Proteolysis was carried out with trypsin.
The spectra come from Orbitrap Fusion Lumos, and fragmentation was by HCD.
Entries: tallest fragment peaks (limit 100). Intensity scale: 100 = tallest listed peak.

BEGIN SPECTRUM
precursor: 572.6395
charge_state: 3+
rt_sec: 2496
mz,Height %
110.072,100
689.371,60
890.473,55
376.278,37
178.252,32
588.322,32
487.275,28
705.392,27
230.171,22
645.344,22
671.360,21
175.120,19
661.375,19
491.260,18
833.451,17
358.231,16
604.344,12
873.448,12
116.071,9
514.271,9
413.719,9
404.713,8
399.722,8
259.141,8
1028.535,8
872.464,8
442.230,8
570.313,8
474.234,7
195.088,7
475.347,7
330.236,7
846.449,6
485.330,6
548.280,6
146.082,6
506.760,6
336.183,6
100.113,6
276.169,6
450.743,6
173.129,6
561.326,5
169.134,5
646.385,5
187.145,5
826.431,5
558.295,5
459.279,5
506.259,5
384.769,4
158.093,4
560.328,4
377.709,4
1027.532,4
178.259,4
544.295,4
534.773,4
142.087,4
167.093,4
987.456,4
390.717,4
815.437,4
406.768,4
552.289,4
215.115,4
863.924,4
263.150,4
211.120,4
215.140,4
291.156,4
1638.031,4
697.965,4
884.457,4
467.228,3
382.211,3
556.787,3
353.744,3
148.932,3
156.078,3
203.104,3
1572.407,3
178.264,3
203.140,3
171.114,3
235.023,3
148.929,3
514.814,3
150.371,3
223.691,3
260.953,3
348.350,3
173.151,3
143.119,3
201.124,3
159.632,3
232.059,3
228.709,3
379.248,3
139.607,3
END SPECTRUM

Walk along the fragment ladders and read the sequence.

The 3+ precursor at m/z 572.6395 corresponds to a neutral mass of 1714.897 Da.

y series read C-terminus first; origin at water plus a proton (19.018):
y1 175.120: +156.102 = R
y2 276.169: +101.049 = T
y4 491.260: +215.091 = possibly N + T, or Q + S (order not shown)
y5 604.344: +113.084 = L/I
y6 705.392: +101.048 = T
y7 833.451: +128.059 = Q
y8 890.473: +57.022 = G
y9 1027.532: +137.059 = H
The whole peptide (MH+) lies 688.37 above the last y ion, matching an open gap

b series, N-terminal end first, starting from the mass of a proton (1.007):
b1 358.231: +357.224 = Q with the terminal +229.16
b2 487.275: +129.044 = E
b3 588.322: +101.047 = T
b4 689.371: +101.049 = T
b5 826.431: +137.060 = H

These steps get as far as (tmt)-QETTHGQTL[gap 215.091]TR, leaving the gaps open. L = Leu or Ile.

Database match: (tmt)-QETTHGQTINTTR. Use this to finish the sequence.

- NT: calculated 215.091, observed 215.091
Its calculated mass is 1714.880 Da, and the precursor gives 1714.897.

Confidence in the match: high
Fragment ions:
* 110.072 = immonium H
* 158.093 = y1-NH3
* 167.093 = int. HG-CO
* 175.120 = y1
* 187.145 = int. TI-CO
* 195.088 = int. HG
* 203.104 = int. TT
* 215.140 = int. TI
* 230.171 = cleaved tag
* 259.141 = y2-NH3
* 276.169 = y2
* 330.236 = a1
* 358.231 = b1
* 404.713 = b5-H2O^2
* 413.719 = b5^2
* 442.230 = b6^2
* 459.279 = a2
* 474.234 = y4-NH3
* 487.275 = b2
* 491.260 = y4
* 506.259 = b7^2
* 514.271 = y9^2
* 556.787 = b8^2
* 560.328 = a3
* 570.313 = b3-H2O
* 588.322 = b3
* 604.344 = y5
* 661.375 = a4
* 671.360 = b4-H2O
* 689.371 = b4
* 705.392 = y6
* 815.437 = y7-H2O
* 826.431 = b5
* 833.451 = y7
* 872.464 = y8-H2O
* 873.448 = y8-NH3
* 890.473 = y8
* 1027.532 = y9